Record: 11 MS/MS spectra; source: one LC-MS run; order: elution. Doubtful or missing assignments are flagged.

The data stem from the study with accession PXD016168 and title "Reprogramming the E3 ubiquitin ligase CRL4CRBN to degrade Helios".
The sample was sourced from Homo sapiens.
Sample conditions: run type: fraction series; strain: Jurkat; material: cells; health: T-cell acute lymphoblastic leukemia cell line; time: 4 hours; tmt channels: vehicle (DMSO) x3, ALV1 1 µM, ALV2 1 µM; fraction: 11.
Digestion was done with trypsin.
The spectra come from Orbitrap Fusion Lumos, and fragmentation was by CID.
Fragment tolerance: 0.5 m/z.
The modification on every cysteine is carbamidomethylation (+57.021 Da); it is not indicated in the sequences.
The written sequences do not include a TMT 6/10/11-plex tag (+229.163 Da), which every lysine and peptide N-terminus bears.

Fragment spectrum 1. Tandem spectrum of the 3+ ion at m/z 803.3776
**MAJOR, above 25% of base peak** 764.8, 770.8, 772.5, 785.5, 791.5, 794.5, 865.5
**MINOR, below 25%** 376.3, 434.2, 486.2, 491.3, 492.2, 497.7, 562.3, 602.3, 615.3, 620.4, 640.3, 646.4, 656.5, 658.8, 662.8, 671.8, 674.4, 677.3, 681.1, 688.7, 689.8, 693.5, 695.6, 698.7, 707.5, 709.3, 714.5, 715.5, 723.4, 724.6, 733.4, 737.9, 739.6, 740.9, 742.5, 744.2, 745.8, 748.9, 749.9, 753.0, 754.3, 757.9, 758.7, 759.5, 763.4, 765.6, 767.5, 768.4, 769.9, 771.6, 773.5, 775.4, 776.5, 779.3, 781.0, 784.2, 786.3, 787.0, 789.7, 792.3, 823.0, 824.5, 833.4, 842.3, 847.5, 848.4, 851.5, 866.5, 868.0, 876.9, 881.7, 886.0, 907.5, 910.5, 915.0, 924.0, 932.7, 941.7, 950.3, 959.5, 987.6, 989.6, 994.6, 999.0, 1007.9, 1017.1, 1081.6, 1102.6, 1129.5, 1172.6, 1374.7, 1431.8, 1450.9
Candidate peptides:
1. SSSADSTPS[Phospho]PTSSLSSEDK 0.98
Monoisotopic mass: 2407.1045 Da
Precursor error: +2.7 ppm
Bond coverage: 12 of 18
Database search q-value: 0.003
Source protein: Protein Daple (CCDC88C, Q9P219)
Assigned peaks: {"376.3": "y1", "491.3": "y2 or b3", "562.3": "b4", "615.3": "b11-H3PO4^2+", "620.4": "y3", "640.3": "y10^2+", "677.3": "b5", "707.5": "y4", "763.4": "y12-H2O^2+", "770.8": "precursor-H3PO4^3+", "772.5": "y12^2+", "794.5": "y5", "823.0": "y13^2+", "847.5": "b7-H2O", "851.5": "b15^2+", "865.5": "b7", "907.5": "y6", "924.0": "y15^2+", "994.6": "y7", "1081.6": "y8", "1129.5": "b9"}

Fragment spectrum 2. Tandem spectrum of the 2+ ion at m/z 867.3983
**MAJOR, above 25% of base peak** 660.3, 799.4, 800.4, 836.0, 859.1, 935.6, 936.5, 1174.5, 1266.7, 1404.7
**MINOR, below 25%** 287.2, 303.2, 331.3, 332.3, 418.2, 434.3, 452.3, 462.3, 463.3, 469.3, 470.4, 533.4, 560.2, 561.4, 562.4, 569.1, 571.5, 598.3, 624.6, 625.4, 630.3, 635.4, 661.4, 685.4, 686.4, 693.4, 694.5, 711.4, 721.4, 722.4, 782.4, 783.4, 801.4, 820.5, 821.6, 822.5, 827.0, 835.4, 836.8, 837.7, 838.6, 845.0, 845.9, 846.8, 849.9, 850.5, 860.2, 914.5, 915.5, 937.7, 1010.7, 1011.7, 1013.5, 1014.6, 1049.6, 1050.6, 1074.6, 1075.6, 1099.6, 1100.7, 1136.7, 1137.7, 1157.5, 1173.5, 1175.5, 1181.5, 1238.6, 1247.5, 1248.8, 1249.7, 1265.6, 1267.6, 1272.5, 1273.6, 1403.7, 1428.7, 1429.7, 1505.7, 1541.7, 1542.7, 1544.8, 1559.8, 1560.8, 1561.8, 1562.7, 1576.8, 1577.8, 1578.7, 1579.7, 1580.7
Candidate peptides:
1. TMVCVDNSEYMR 0.99
Monoisotopic mass: 1732.7786 Da
Precursor error: +2.0 ppm
Bond coverage: 11 of 11
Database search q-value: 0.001
Source protein: 26S proteasome non-ATPase regulatory subunit 4 (PSMD4, P55036)
Assigned peaks: {"303.2": "a1", "331.3": "b1", "434.3": "a2", "452.3": "y3-NH3", "462.3": "b2", "463.3": "b2 13C", "469.3": "y3", "470.4": "y3 13C", "533.4": "a3", "561.4": "b3", "562.4": "b3 13C", "598.3": "y4", "685.4": "y5", "721.4": "b4", "782.4": "y6-NH3", "799.4": "y6", "820.5": "b5", "914.5": "y7", "935.6": "b6", "1013.5": "y8", "1049.6": "b7", "1136.7": "b8", "1173.5": "y9", "1247.5": "b9-H2O", "1265.6": "b9", "1272.5": "y10", "1403.7": "y11", "1428.7": "b10", "1541.7": "b11-H2O", "1559.8": "b11"}

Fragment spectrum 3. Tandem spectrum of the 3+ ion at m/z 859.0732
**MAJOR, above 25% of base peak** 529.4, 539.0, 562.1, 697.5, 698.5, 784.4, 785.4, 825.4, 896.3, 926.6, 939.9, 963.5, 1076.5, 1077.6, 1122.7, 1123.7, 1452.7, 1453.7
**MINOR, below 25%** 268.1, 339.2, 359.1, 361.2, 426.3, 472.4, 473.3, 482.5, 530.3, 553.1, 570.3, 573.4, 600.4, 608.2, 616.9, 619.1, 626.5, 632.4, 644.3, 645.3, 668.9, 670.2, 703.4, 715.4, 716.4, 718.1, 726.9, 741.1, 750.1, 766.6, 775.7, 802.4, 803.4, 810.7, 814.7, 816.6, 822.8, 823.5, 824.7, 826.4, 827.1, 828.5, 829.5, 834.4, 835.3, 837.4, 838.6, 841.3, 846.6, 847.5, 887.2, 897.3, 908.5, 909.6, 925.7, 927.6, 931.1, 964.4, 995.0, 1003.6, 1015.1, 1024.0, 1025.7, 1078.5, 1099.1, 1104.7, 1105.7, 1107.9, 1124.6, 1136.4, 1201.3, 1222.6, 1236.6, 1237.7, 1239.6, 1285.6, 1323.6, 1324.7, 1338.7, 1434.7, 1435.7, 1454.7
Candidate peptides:
1. SEGEAMEICSEPVAASPAPAGER selected as M+1 0.99
Monoisotopic mass: 2573.1941 Da
Bond coverage: 15 of 22
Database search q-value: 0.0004
Source protein: Zinc finger protein 511 (ZNF511, Q8NB15)
Assigned peaks: {"361.2": "y3", "529.4": "y5", "530.3": "y5 13C", "539.0": "b8^2+", "562.1": "y12^2+", "600.4": "y6", "619.1": "b9^2+", "626.5": "y13^2+", "632.4": "b4", "697.5": "y7", "698.5": "y7 13C", "703.4": "b5", "718.1": "b11-H2O^2+", "726.9": "b11^2+", "750.1": "y15^2+", "775.7": "b12^2+", "784.4": "y8", "785.4": "y8 13C", "834.4": "b6", "887.2": "b15-H2O^2+", "896.3": "b15^2+", "908.5": "y10-H2O", "926.6": "y10", "927.6": "y10 13C", "939.9": "b16^2+", "963.5": "b7", "964.4": "b7 13C", "1025.7": "y11", "1076.5": "b8", "1077.6": "b8 13C", "1105.7": "y12-NH3", "1122.7": "y12", "1123.7": "y12 13C", "1236.6": "b9", "1323.6": "b10", "1338.7": "y14", "1434.7": "b11-H2O", "1452.7": "b11", "1453.7": "b11 13C"}

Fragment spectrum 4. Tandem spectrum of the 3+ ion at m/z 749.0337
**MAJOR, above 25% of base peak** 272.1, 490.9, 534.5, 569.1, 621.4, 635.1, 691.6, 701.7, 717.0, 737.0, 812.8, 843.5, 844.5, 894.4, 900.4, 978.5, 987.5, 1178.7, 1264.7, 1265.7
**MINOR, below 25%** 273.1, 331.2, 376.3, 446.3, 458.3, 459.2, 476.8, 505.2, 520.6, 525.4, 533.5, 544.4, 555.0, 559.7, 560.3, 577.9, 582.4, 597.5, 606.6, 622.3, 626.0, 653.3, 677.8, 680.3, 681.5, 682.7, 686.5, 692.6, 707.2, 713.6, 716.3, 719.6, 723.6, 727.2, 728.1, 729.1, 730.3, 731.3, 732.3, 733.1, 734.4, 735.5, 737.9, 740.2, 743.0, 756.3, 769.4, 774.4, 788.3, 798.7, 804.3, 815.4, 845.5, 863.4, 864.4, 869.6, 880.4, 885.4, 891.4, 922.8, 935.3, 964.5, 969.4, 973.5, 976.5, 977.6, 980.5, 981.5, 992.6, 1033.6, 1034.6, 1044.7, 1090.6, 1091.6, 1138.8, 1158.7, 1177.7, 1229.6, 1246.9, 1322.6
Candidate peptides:
1. TDSFYHSSGGLELYGEPR selected as M+1 0.99
Monoisotopic mass: 2243.0698 Da
Bond coverage: 15 of 17
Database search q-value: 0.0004
Source protein: A-kinase anchor protein 9 (AKAP9, Q99996)
Assigned peaks: {"272.1": "y2", "331.2": "b1", "446.3": "b2", "458.3": "y4", "490.9": "b6^2+", "534.5": "b7^2+", "577.9": "b8^2+", "597.5": "b9-H2O^2+", "606.6": "b9^2+", "621.4": "y5", "622.3": "y5 13C", "635.1": "b10^2+", "680.3": "b4", "681.5": "b4 13C", "691.6": "b11^2+", "701.7": "y13^2+", "716.3": "y6-H2O", "734.4": "y6", "743.0": "precursor-H2O^3+", "756.3": "b12^2+", "812.8": "b13^2+", "815.4": "a5", "843.5": "b5", "844.5": "b5 13C", "863.4": "y7", "894.4": "b14^2+", "900.4": "y16^2+", "922.8": "b15^2+", "976.5": "y8", "980.5": "b6", "987.5": "b16^2+", "1033.6": "y9", "1090.6": "y10", "1177.7": "y11", "1264.7": "y12"}

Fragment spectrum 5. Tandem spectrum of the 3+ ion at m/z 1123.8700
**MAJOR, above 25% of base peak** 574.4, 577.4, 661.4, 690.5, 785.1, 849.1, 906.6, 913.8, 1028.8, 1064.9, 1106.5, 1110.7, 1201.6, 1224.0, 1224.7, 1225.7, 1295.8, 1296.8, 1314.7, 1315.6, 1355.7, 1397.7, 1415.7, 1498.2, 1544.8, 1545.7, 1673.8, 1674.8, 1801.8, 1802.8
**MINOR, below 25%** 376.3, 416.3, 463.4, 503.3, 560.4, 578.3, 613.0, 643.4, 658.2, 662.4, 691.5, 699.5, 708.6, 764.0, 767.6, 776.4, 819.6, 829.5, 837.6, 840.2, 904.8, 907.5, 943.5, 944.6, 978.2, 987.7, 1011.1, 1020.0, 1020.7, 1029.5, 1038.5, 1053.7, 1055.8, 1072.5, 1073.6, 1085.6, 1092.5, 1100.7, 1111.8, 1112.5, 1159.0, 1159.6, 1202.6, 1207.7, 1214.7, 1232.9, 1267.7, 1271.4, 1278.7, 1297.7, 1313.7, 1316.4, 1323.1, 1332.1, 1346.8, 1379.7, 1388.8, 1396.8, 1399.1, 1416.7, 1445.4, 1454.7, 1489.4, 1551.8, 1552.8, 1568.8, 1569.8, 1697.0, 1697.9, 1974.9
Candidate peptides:
1. GESASPANEEITEEQN[Deamidated]GTANGFSEINSK 0.60
2. GESASPANEEITEEQNGTAN[Deamidated]GFSEINSK 0.20
The peaks do not settle the modification site.
Assigned peaks for the leading candidate: {"376.3": "y1", "416.3": "b2", "463.4": "y2", "503.3": "b3", "560.4": "y3-NH3", "574.4": "b4", "577.4": "y3", "578.3": "y3 13C", "613.0": "y9^2+", "643.4": "b5-H2O", "661.4": "b5", "662.4": "b5 13C", "690.5": "y4", "691.5": "y4 13C", "785.1": "y13^2+", "819.6": "y5", "829.5": "b7", "837.6": "b14^2+", "849.1": "y14^2+", "906.6": "y6", "907.5": "y6 13C", "913.8": "y15^2+", "943.5": "b8", "978.2": "y16^2+", "987.7": "b17^2+", "1028.8": "y17^2+", "1053.7": "y7", "1072.5": "b9", "1092.5": "y8-H2O", "1110.7": "y8", "1111.8": "y8 13C", "1159.0": "b21^2+", "1201.6": "b10", "1202.6": "b10 13C", "1207.7": "y9-NH3", "1224.7": "y9", "1225.7": "y9 13C", "1232.9": "b22^2+", "1271.4": "y21^2+", "1278.7": "y10-NH3", "1295.8": "y10", "1296.8": "y10 13C", "1314.7": "b11", "1315.6": "b11 13C", "1379.7": "y11-NH3", "1396.8": "y11", "1399.1": "y24^2+", "1415.7": "b12", "1416.7": "b12 13C", "1445.4": "b26-H2O^2+", "1498.2": "b27^2+", "1544.8": "b13", "1545.7": "b13 13C", "1551.8": "y13-NH3", "1552.8": "y13-NH3 13C", "1568.8": "y13", "1569.8": "y13 13C", "1673.8": "b14", "1674.8": "b14 13C", "1697.0": "y14", "1697.9": "y14 13C", "1801.8": "b15", "1802.8": "b15 13C"}

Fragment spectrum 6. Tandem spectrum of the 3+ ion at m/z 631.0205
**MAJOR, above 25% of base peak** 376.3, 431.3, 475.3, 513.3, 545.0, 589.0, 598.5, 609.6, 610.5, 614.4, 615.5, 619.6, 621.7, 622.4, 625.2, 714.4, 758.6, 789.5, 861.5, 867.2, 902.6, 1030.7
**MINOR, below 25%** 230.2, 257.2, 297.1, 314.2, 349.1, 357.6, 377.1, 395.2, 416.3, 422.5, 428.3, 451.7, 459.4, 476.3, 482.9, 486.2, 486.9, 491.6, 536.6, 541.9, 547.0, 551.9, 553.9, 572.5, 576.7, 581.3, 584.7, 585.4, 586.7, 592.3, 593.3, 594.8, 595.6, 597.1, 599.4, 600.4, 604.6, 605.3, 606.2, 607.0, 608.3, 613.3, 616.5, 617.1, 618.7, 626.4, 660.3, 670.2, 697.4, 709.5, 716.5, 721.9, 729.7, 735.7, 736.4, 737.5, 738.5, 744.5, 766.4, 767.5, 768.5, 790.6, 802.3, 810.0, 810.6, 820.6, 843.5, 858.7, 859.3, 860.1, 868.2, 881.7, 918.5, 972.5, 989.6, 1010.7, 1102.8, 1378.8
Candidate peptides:
1. GQ[Deamidated]PIYIQFSNHK 0.95
Monoisotopic mass: 1890.0405 Da
Precursor error: -0.5 ppm
Bond coverage: 7 of 11
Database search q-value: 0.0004
Source protein: Polypyrimidine tract-binding protein 1 (PTBP1, P26599)
Assigned peaks: {"257.2": "y2^2+ or b3^2+", "376.3": "y1", "377.1": "y1 13C", "416.3": "b2", "431.3": "y5^2+", "451.7": "b6^2+", "513.3": "y2 or b3", "551.9": "y7^2+", "625.2": "precursor-H2O^3+", "626.4": "b4", "697.4": "y4-NH3", "714.4": "y4", "738.5": "y10^2+", "758.6": "b11^2+", "789.5": "b5", "790.6": "b5 13C", "843.5": "y5-H2O", "861.5": "y5", "902.6": "b6", "972.5": "y6-NH3", "989.6": "y6", "1030.7": "b7", "1102.8": "y7"}

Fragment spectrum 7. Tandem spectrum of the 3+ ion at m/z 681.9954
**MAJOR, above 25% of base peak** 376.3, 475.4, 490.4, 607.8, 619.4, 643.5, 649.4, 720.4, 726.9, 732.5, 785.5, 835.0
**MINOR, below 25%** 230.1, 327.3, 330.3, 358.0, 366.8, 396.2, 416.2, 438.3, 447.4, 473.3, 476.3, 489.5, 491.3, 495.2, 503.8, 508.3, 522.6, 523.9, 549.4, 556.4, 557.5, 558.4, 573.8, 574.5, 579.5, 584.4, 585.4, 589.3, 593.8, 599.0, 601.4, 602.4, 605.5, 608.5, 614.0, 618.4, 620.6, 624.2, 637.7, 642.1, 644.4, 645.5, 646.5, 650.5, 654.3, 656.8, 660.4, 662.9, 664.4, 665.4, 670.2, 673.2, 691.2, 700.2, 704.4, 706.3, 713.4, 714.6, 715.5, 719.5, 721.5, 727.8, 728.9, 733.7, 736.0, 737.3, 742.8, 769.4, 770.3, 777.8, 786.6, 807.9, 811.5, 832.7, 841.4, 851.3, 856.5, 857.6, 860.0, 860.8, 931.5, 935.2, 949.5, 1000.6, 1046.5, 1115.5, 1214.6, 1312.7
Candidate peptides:
1. TEEMPNDS[Phospho]VLENK 0.99
Monoisotopic mass: 2042.9637 Da
Precursor error: +0.3 ppm
Bond coverage: 8 of 12
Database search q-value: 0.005
Source protein: Nuclear autoantigenic sperm protein (NASP, P49321)
Assigned peaks: {"366.8": "y4^2+", "376.3": "y1", "473.3": "y2-NH3", "490.4": "y2", "491.3": "y2 13C", "523.9": "b7^2+", "558.4": "b8-H3PO4^2+", "589.3": "b3", "601.4": "y3-H2O", "602.4": "y3-NH3", "619.4": "y3", "620.6": "y3 13C", "649.4": "precursor-H3PO4^3+", "656.8": "b9^2+", "662.9": "y9^2+", "664.4": "b10-H3PO4^2+", "713.4": "b10^2+", "715.5": "y4-NH3", "720.4": "b4", "721.5": "b4 13C", "732.5": "y4", "777.8": "b11^2+", "835.0": "b12^2+", "931.5": "b6", "1046.5": "b7", "1115.5": "b8-H3PO4", "1214.6": "b9-H3PO4", "1312.7": "b9"}

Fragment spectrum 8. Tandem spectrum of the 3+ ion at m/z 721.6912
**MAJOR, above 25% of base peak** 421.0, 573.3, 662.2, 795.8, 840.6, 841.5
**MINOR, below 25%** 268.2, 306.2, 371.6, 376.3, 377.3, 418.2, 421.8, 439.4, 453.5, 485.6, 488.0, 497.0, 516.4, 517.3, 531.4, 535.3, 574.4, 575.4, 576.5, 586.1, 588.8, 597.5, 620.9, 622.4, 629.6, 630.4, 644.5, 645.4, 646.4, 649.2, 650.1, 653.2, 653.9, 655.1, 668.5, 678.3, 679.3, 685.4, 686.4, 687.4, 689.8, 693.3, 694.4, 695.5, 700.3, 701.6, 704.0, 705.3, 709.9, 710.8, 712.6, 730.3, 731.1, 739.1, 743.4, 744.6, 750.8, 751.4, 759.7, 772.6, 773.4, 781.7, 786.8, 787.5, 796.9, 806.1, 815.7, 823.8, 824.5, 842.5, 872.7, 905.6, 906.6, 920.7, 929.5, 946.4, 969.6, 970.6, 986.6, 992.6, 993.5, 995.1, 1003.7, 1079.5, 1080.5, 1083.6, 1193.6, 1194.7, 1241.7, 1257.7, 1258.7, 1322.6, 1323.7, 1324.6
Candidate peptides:
1. M[Oxidation]PGNPYSSN[Deamidated]EPGIGPLMR 0.45
2. M[Oxidation]PGNPYSSNEPGIGPLMR selected as M+1 0.45
Either deamidation, or the instrument picked a heavier isotope.
Source protein: E3 ubiquitin-protein ligase UBR4 (UBR4, Q5T4S7)
Assigned peaks for the leading candidate: {"377.3": "b1", "421.0": "y8^2+", "516.4": "y4", "517.3": "y4 13C", "531.4": "b3", "573.3": "y5", "574.4": "y5 13C", "645.4": "b4", "646.4": "b4 13C", "662.2": "b10^2+", "686.4": "y6", "743.4": "y7", "795.8": "b13^2+", "824.5": "b14^2+", "840.6": "y8", "841.5": "y8 13C", "905.6": "b6", "906.6": "b6 13C", "929.5": "b16^2+", "969.6": "y9", "992.6": "b7", "993.5": "b7 13C", "995.1": "b17^2+", "1079.5": "b8", "1080.5": "b8 13C", "1194.7": "b9", "1323.7": "b10", "1324.6": "b10 13C"}

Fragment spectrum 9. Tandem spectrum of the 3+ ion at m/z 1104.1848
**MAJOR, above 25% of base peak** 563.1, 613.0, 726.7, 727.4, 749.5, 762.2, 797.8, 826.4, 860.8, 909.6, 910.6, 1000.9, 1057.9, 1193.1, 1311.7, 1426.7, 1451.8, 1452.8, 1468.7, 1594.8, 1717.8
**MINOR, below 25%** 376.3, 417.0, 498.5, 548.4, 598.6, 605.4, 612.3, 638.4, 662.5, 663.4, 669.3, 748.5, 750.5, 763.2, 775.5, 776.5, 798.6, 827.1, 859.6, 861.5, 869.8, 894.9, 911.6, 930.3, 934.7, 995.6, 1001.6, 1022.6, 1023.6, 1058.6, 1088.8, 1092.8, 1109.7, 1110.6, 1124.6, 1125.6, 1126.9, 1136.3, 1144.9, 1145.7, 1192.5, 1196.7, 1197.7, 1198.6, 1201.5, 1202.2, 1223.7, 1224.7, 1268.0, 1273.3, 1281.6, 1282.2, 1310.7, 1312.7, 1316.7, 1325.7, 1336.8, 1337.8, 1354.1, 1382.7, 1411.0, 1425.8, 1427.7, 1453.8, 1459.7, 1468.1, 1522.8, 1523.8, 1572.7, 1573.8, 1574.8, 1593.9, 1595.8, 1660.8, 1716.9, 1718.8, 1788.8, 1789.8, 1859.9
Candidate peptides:
1. TYSGHGYEVLDAAGSFDN[Deamidated]SSLCSGGGDK 0.85
Monoisotopic mass: 3309.5138 Da
Precursor error: +5.7 ppm
Bond coverage: 24 of 27
Source protein: WD repeat domain-containing protein 83 (WDR83, Q9BRX9)
Assigned peaks: {"376.3": "y1", "417.0": "b6^2+", "498.5": "b7^2+", "548.4": "y3", "563.1": "b8^2+", "605.4": "y4", "612.3": "b9^2+", "638.4": "b4", "662.5": "y5", "663.4": "y5 13C", "726.7": "b11^2+", "749.5": "y6", "750.5": "y6 13C", "762.2": "b12^2+", "775.5": "b5", "776.5": "b5 13C", "797.8": "b13^2+", "859.6": "y15^2+", "869.8": "b15^2+", "909.6": "y7", "910.6": "y7 13C", "995.6": "b7", "1000.9": "b17^2+", "1022.6": "y8", "1023.6": "y8 13C", "1092.8": "b19-H2O^2+", "1109.7": "y9", "1124.6": "b8", "1136.3": "b20-H2O^2+", "1196.7": "y10", "1197.7": "y10 13C", "1223.7": "b9", "1224.7": "b9 13C", "1281.6": "b22^2+", "1311.7": "y11", "1312.7": "y11 13C", "1336.8": "b10", "1411.0": "b26^2+", "1426.7": "y12", "1427.7": "y12 13C", "1451.8": "b11", "1522.8": "b12", "1573.8": "y13", "1574.8": "y13 13C", "1593.9": "b13", "1660.8": "y14", "1717.8": "y15", "1718.8": "y15 13C", "1788.8": "y16", "1789.8": "y16 13C", "1859.9": "y17"}

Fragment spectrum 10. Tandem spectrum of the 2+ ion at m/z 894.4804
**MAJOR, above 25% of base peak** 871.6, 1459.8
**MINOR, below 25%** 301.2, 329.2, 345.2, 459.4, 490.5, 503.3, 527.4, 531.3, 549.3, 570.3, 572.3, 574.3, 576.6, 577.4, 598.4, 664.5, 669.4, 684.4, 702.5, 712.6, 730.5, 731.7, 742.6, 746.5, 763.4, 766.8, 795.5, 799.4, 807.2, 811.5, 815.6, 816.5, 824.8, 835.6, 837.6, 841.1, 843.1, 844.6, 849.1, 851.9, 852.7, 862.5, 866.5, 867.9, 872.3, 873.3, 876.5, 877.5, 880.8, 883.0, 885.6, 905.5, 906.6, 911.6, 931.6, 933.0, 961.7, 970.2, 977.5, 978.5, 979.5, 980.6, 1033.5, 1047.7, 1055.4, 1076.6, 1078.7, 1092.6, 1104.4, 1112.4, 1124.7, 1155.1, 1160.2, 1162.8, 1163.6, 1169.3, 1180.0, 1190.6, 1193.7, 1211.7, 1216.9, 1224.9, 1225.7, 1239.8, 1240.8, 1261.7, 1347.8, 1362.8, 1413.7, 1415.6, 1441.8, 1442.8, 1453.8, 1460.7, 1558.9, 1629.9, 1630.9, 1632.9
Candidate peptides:
1. VPTANVS[Formyl]VVDLTCR 0.90
Monoisotopic mass: 1786.9450 Da
Precursor error: +0.7 ppm
Bond coverage: 9 of 13
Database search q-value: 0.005
Source protein: Glyceraldehyde-3-phosphate dehydrogenase (GAPDH, P04406)
Assigned peaks: {"301.2": "a1", "329.2": "b1", "549.3": "y4", "598.4": "b4", "712.6": "b5", "730.5": "y13^2+", "763.4": "y6", "811.5": "b6", "844.6": "y7-H2O", "862.5": "y7", "885.6": "precursor-H2O^2+", "977.5": "y8", "1076.6": "y9", "1124.7": "b9", "1190.6": "y10", "1239.8": "b10", "1240.8": "b10 13C", "1261.7": "y11", "1441.8": "y13-H2O", "1442.8": "y13-NH3", "1459.8": "y13", "1460.7": "y13 13C"}

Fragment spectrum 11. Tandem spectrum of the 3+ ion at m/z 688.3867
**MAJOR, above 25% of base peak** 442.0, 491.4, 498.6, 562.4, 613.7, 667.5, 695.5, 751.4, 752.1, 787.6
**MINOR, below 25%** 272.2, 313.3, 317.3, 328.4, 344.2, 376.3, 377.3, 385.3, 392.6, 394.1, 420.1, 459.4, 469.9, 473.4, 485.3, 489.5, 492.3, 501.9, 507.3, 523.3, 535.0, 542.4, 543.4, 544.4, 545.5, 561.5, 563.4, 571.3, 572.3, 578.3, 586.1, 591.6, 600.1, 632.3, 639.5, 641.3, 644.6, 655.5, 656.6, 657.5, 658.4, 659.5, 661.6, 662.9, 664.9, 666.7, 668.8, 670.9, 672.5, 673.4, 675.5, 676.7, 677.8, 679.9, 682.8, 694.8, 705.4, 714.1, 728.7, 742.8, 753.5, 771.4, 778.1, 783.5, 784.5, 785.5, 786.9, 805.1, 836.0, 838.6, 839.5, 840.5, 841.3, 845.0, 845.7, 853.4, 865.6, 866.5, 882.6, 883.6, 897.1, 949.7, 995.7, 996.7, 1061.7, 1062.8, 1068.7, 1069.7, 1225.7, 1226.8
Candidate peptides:
1. SPAGLQVLN[Deamidated]DYLADK 0.95
Monoisotopic mass: 2062.1352 Da
Precursor error: +1.5 ppm
Bond coverage: 12 of 14
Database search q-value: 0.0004
Source protein: Elongation factor 1-beta (EEF1B2, P24534)
Assigned peaks: {"317.3": "b1", "376.3": "y1", "377.3": "y1 13C", "442.0": "b7^2+", "473.4": "y2-H2O", "485.3": "b3", "491.4": "y2", "492.3": "y2 13C", "498.6": "b8^2+", "535.0": "y7^2+", "542.4": "b4", "544.4": "y3-H2O", "562.4": "y3", "563.4": "y3 13C", "591.6": "y8^2+", "613.7": "b10^2+", "655.5": "b5", "675.5": "y4", "694.8": "b11^2+", "751.4": "b12^2+", "783.5": "b6", "786.9": "b13^2+", "838.6": "y5", "839.5": "y5 13C", "882.6": "b7", "883.6": "b7 13C", "995.7": "b8", "1068.7": "y7", "1225.7": "b10"}